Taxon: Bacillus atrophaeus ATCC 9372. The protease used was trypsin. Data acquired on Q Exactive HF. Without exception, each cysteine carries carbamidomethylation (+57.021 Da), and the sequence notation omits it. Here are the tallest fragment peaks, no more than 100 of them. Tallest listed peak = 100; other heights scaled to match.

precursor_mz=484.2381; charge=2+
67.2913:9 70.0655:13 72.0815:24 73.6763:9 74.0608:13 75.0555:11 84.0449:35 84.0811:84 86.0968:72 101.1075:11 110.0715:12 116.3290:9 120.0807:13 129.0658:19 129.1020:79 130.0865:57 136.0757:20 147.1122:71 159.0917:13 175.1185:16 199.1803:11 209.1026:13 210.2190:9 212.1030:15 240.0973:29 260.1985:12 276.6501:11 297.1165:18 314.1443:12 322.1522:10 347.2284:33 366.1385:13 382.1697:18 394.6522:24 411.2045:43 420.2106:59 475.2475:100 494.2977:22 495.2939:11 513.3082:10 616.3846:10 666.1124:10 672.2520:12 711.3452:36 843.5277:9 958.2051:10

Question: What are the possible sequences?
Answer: QQGCFSIK
Confidence: near certain, 99%

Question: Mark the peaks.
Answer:
- y1, 147.1122
- y2, 260.1985
- y3, 347.2284
- y4, 494.2977
- y6, 711.3452
- y7 2+, 420.2106
- b3, 314.1443
- y1-H2O, 129.1020
- y1-NH3, 130.0865
- y7-H2O 2+, 411.2045
- b2-NH3, 240.0973
- b3-NH3, 297.1165
- imm. Q-NH3, 84.0449
- imm. K-NH3, 84.0811
- imm. L/I, 86.0968
- imm. K, 101.1075
- imm. F, 120.0807

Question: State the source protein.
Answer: DUF421 domain-containing protein (BATR1942_01155, A0ABN3Z5F6), residues 124 to 131.

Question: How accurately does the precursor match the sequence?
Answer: The calculated m/z equals 484.2369; accordingly, the error equals +2.4 ppm.

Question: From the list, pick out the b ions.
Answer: b3.

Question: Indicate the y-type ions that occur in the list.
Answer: y1, y2, y3, y4, y6 and y7.